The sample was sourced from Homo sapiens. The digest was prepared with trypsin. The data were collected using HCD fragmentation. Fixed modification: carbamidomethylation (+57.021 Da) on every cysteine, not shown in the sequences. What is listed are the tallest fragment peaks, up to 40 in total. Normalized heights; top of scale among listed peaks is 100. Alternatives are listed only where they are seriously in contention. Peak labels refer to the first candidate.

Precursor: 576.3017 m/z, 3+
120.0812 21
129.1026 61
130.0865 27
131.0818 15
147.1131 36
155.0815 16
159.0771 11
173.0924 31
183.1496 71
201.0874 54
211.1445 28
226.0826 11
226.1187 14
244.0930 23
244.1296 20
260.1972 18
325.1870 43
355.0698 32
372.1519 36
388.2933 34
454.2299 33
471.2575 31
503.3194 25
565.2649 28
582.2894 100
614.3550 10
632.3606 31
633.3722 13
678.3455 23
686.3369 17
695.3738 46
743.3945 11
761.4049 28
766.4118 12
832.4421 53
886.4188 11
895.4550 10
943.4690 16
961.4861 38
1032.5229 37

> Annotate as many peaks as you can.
{"147.1131": "y(1)", "260.1972": "y(2)", "388.2933": "y(3)", "503.3194": "y(4)", "632.3606": "y(5)", "761.4049": "y(6)", "832.4421": "y(7)", "961.4861": "y(8)", "1032.5229": "y(9)", "211.1445": "b(2)", "325.1870": "b(3)", "454.2299": "b(4)", "582.2894": "b(5)", "695.3738": "b(6)", "766.4118": "b(7)", "895.4550": "b(8)", "129.1026": "y(1)-H2O", "130.0865": "y(1)-NH3", "614.3550": "y(5)-H2O", "743.3945": "y(6)-H2O", "943.4690": "y(8)-H2O", "565.2649": "b(5)-NH3", "678.3455": "b(6)-NH3", "183.1496": "a(2)", "173.0924": "internal AE-CO", "201.0874": "internal AE", "226.0826": "internal NE-H2O", "244.0930": "internal NE", "244.1296": "internal DK", "372.1519": "internal NEQ"}

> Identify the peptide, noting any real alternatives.
- PLNEQIAEAEEDKIK 99%